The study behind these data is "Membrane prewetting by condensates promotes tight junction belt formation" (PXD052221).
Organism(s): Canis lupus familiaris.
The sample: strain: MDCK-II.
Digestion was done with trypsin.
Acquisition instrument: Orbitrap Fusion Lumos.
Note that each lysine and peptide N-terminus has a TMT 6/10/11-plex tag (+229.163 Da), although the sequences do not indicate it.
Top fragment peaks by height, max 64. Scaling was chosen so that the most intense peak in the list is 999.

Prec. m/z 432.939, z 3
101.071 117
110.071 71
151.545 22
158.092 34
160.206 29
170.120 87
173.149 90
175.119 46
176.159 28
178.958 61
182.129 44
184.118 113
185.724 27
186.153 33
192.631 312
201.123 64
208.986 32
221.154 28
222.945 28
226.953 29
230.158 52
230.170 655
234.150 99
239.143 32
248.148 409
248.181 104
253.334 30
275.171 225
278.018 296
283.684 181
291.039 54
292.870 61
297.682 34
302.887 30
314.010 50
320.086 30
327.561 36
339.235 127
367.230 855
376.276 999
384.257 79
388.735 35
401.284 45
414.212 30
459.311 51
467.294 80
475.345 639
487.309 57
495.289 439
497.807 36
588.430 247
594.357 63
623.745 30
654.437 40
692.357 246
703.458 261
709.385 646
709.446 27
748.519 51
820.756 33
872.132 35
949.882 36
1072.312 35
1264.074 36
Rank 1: HQVDLVK (prob. 99%)
Molecular formula: C53[13C]8H103N13[15N]2O15; Bonds covered: 6 of 6; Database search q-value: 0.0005; Taxon: Canis lupus; Measured neutral mass: 1295.795 Da; Residues whose order the peaks leave open: none
Peak annotations: 376.276 = y1, 367.230 = b1, 230.170 = intact tag, 709.385 = b4, 475.345 = y2, 495.289 = b2, 248.148 = b2(2+), 703.458 = y4, 588.430 = y3, 692.357 = b4-NH3, 339.235 = a1, 101.071 = imm Q, 184.118 = b1(2+), 467.294 = a2, 110.071 = imm H, 594.357 = b3, 297.682 = b3(2+), 239.143 = b2-H2O(2+)